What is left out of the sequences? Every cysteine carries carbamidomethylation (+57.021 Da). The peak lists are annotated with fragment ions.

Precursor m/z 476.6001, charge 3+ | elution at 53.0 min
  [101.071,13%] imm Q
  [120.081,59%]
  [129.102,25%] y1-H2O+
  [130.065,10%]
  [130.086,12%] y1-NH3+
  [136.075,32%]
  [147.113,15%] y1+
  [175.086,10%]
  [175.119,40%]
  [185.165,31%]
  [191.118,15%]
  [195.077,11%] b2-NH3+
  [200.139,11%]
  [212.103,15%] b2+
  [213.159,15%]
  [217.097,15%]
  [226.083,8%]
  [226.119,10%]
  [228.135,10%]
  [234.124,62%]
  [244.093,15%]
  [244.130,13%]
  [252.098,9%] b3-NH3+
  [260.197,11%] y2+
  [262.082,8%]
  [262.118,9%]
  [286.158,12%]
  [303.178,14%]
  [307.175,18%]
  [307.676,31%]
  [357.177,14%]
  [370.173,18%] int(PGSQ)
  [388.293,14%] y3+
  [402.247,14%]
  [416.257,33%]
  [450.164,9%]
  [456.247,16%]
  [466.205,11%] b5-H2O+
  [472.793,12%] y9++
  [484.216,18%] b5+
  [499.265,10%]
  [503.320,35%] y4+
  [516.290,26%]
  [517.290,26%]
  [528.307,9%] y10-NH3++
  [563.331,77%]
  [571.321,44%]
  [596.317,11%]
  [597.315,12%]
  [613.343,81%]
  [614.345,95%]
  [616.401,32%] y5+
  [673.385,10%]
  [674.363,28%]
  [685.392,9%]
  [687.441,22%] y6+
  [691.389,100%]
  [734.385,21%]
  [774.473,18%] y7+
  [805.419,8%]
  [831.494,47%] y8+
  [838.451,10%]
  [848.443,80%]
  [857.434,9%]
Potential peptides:
* NPGSQIGSAIDKLK - 99%
Modifications: none; Formula: C61H106N18O21; Mass error: +0.3 ppm; Bond coverage: 10 of 13; Neutral mass: 1426.778 Da
Probably mixed in: VLENLGADPNNIR, charge 3, m/z 475.59; its peaks: y1+ 175.119, b2+ 213.159, y3+ 402.247, b4+ 456.247, y4+ 516.290, y5+ 613.343

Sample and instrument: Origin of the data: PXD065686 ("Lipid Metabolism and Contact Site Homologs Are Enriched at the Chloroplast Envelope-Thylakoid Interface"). Species: Lathyrus oleraceus. The digestion used trypsin. Instrument | Orbitrap Eclipse.